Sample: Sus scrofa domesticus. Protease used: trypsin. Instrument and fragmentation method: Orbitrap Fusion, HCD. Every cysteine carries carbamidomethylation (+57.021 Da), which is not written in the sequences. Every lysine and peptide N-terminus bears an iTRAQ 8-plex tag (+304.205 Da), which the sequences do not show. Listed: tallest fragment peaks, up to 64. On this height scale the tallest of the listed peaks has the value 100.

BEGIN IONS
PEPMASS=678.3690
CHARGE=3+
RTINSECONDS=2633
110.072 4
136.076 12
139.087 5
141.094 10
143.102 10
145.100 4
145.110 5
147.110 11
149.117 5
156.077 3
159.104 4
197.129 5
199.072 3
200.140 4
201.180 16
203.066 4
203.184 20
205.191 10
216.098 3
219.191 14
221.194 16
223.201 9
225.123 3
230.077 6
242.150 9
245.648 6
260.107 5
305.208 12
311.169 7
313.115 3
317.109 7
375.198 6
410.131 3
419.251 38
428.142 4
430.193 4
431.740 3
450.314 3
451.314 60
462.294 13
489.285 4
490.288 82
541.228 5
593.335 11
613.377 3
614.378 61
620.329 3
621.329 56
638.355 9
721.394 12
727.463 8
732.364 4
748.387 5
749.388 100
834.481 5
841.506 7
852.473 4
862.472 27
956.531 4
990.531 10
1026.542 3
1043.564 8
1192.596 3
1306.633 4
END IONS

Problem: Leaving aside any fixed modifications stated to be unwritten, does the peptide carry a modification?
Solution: No, none.

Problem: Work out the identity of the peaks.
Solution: 451.314: y_1, 614.378: y_2, 727.463: y_3, 841.506: y_4, 956.531: y_5, 1043.564: y_6, 419.251: b_1, 490.288: b_2, 621.329: b_3, 749.388: b_4, 862.472: b_5, 990.531: b_6, 1192.596: b_8, 1306.633: b_9, 1026.542: y_6-NH3, 732.364: b_4-NH3, 462.294: a_2, 593.335: a_3, 721.394: a_4, 834.481: a_5, 203.066: internal SD, 216.098: internal QS, 230.077: internal DN, 242.150: internal QI, 260.107: internal MQ, 317.109: internal SDN, 430.193: internal SDNL, 136.076: imm(Y)

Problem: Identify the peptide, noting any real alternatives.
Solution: NAMQIQSDNLYK 0.99

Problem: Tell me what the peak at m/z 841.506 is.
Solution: What appears at m/z 841.506 is y_4, namely the last 4 residues (NLYK), charge 1+.

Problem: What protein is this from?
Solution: Nebulin isoform 3 (A0A481BBQ7), residues 1641 to 1652; the same sequence is also encoded elsewhere (other genes: 30).

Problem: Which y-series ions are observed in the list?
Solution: y1, y2, y3, y4, y5 and y6.